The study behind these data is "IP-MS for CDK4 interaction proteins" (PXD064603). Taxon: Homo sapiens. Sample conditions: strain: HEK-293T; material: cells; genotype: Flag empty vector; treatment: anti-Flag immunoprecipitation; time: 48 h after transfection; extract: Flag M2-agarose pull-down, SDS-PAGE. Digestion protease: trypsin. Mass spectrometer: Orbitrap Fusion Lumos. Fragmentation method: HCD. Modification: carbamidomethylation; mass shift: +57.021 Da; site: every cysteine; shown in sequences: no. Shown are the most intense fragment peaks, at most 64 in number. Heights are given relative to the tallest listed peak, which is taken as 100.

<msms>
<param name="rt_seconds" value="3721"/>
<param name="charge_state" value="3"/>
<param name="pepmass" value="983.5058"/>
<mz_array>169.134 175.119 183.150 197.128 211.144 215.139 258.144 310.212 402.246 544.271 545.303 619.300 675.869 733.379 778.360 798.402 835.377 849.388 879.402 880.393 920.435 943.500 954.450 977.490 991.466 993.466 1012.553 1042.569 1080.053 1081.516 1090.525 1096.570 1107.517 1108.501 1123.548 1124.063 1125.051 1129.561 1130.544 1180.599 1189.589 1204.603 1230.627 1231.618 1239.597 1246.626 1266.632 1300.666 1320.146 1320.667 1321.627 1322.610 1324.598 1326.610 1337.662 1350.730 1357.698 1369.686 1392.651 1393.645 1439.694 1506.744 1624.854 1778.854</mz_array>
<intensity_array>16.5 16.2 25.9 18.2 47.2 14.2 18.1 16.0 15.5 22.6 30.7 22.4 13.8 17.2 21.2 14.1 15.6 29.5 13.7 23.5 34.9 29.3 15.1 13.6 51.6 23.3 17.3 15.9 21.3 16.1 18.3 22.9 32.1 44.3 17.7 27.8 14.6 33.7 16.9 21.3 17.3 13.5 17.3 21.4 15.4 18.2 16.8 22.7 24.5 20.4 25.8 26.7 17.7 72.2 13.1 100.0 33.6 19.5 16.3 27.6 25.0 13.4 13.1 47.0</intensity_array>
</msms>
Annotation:
a2: 183.150
b2: 211.144
y2-18: 258.144
b3: 310.212
y5: 619.300
y7: 835.377
precursor-18^3: 977.490
b9: 1042.569
y9: 1081.516
y20^2: 1096.570
y21-18^2: 1180.599
y21^2: 1189.589
y11: 1239.597
y22^2: 1246.626
y23^2: 1320.146
y12: 1326.610
y24^2: 1369.686
y13: 1439.694
y16: 1778.854
Shortlist:
#1 LPVFNWTALKPNQISGTVFSELDDEK	99%
Elemental formula: C135H206N32O42
Theoretical neutral mass: 2947.4967 Da
Precursor mass error: -0.4 ppm
Protein: Formin-like protein 3 (FMNL3, Q8IVF7)
Protein positions: 571-596
Species: Homo sapiens
Observed mass: 2947.496 Da
Residues the ladder does not order: L1-P2, T7-L9, P11-Q13, G16-T17, V18-F19, S20-E21, L22-K26